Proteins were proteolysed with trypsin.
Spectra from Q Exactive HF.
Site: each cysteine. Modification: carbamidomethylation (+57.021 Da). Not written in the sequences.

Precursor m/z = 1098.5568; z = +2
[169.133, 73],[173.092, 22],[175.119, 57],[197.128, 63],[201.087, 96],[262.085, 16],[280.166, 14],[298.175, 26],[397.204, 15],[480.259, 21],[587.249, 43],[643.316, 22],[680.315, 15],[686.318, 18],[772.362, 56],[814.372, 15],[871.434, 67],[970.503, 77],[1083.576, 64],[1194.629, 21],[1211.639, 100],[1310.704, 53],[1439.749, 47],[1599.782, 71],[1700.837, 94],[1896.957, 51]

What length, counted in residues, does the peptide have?
Its length is 19 residues.

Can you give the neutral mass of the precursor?
By the relation M = (m/z − 1.00728) × 2, M is 2195.099 Da.

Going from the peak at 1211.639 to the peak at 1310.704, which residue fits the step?
A gap of 99.065 fits valine (V), residue mass 99.068.

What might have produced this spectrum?
AEVPVTCEVQLVVEYYAAR
Match confidence: very high
Close rivals: none found

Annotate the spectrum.
internal VP-CO = 169.133, a2 = 173.092, y1 = 175.119, internal VP = 197.128, b2 = 201.087, internal TC = 262.085, internal PVT-H2O = 280.166, internal PVT = 298.175, b4 = 397.204, y4 = 480.259, internal PVTCE = 587.249, y5 = 643.316, internal PVTCEV = 686.318, y6 = 772.362, y7 = 871.434, y8 = 970.503, y9 = 1083.576, y10-NH3 = 1194.629, y10 = 1211.639, y11 = 1310.704, y12 = 1439.749, y13 = 1599.782, y14 = 1700.837, y16 = 1896.957

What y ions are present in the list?
y1, y4, y5, y6, y7, y8, y9, y10, y11, y12, y13, y14 and y16.